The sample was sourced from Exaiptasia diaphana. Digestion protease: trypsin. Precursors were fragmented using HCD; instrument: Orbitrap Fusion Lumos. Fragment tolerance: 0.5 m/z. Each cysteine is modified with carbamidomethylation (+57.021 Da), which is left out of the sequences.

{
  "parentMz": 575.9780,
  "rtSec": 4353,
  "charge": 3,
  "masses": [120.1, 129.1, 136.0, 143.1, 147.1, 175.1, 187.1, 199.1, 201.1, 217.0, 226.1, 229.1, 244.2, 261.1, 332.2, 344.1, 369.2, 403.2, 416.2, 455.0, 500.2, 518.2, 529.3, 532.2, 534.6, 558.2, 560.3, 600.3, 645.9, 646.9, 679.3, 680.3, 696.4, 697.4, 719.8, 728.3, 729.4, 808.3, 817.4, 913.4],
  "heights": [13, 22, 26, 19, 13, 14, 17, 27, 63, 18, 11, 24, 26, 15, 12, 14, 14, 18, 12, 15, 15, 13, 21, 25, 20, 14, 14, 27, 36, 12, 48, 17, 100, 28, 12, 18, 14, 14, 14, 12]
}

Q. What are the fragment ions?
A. b(2) = 201.1; y(5) = 600.3; a(3) = 244.2; y(4) = 529.3; y(6) or y(13)^2+ = 728.3; b(5) = 500.2; b(4)-H2O = 369.2; y(1) = 175.1; y(8) = 913.4; b(14)^2+ = 719.8; y(3) = 416.2

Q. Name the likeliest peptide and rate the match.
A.
1. EAADIIAENAQALQLR	0.99

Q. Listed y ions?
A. y1, y3, y4, y5 and y8.